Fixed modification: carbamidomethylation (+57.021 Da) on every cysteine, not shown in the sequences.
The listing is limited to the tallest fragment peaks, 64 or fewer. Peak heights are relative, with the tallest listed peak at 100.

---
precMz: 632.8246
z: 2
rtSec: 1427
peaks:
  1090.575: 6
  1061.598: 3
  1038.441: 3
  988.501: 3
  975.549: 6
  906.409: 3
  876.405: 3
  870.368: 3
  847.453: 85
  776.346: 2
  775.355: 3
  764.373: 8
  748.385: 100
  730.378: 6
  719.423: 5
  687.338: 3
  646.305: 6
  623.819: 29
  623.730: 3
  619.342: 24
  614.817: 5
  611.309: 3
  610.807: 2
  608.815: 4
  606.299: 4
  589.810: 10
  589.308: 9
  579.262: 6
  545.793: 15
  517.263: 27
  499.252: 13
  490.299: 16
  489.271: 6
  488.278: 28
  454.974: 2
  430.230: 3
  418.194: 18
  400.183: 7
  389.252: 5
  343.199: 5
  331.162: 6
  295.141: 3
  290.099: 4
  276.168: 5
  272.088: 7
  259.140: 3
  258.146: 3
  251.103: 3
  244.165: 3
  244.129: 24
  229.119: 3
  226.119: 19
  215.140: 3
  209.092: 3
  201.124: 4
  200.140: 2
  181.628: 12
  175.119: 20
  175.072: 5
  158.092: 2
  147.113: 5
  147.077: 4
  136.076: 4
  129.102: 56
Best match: SSDKVEETLTR
Estimated confidence: 99%
Could also be: n/a
Modifications: none
Molecular formula: C51H89N15O22
Calculated monoisotopic mass: 1263.6307 Da
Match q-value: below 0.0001
Neutral mass: 1263.635 Da
Residues whose order the peaks leave open: none
Peak annotations: y1 175.119; y2 276.168; y3 389.252; y4 490.299; y5 619.342; y6 748.385; y7 847.453; y8 975.549; y8(2+) 488.278; y9 1090.575; y9(2+) 545.793; y10(2+) 589.308; b2 175.072; b3 290.099; b4 418.194; b5 517.263; b6 646.305; b7 775.355; b8 876.405; y1-NH3 158.092; y2-NH3 259.140; y6-H2O 730.378; b3-H2O 272.088; b4-H2O 400.183; b5-H2O 499.252; a2 147.077; a5 489.271; precursor-H2O(2+) 623.819; internal VE-CO 201.124; internal TL 215.140; internal VE 229.119; internal DK 244.129; internal SDK 331.162; internal DKV 343.199; internal SDKV 430.230; y10(2+) 13C 589.810

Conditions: The sample is from Cricetulus griseus. The sample: strain: CHO-K1GS (non-antibody producing); material: cell pellet; medium: CD FortiCHO with 4 mM L-glutamine; treatment: cycloheximide before harvest; dose: 100 µg/ml for 5 min; time: 96 h (exponential phase). The enzyme used for digestion was trypsin. Run on Orbitrap Eclipse, fragmented with HCD.